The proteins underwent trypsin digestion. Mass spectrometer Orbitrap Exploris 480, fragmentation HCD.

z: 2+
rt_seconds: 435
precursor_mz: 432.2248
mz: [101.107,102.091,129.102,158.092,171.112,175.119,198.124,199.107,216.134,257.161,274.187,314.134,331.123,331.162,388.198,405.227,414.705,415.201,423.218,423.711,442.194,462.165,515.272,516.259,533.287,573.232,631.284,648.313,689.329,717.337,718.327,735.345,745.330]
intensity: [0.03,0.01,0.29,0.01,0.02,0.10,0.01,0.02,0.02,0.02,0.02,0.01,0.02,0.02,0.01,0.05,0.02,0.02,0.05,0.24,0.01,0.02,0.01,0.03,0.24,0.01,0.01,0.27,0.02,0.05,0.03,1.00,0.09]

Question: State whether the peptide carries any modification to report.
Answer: Modifications to report: none.

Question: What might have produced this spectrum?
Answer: KSDQMVR
Probability: 99%

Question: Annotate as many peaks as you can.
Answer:
* 175.119 = y1 +R
* 274.187 = y2 +V
* 405.227 = y3 +M
* 533.287 = y4 +Q
* 648.313 = y5 +D
* 735.345 = y6 +S
* 216.134 = b2 +KS
* 331.162 = b3 +D
* 689.329 = b6 +QMV
* 158.092 = y1-NH3
* 257.161 = y2-NH3
* 388.198 = y3-NH3
* 516.259 = y4-NH3
* 631.284 = y5-NH3
* 717.337 = y6-H2O
* 198.124 = b2-H2O
* 199.107 = b2-NH3
* 314.134 = b3-NH3
* 442.194 = b4-NH3
* 573.232 = b5-NH3
* 101.107 = a1
* 423.218 = p-H2O++
* 423.711 = p-NH3++
* 331.123 = int. SDQ
* 462.165 = int. SDQM

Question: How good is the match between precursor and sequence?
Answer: Computed m/z 432.2238, giving +2.3 ppm error.